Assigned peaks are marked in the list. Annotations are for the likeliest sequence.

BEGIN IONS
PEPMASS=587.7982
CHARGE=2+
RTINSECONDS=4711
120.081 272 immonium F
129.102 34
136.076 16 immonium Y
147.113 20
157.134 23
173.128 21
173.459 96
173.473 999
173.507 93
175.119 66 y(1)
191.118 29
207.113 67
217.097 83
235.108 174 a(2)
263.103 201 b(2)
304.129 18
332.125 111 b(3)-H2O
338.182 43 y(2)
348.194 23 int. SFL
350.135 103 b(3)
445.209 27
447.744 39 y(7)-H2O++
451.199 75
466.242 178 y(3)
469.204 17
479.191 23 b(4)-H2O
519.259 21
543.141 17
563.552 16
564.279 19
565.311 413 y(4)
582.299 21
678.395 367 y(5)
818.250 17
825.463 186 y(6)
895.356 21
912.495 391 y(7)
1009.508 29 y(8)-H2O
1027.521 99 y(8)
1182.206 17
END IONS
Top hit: FDSFLVQYR
Estimated probability: 99%
Alternative assignments: n/a
PTMs: none
Theoretical neutral mass: 1173.5819 Da
Precursor error: -0.0 ppm
Backbone bonds with an ion: 8 of 8

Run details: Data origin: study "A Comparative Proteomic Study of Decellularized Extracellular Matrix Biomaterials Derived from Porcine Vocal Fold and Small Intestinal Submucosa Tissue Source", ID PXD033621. The sample was sourced from Sus scrofa. The protease here was trypsin. Data acquired on Orbitrap Fusion.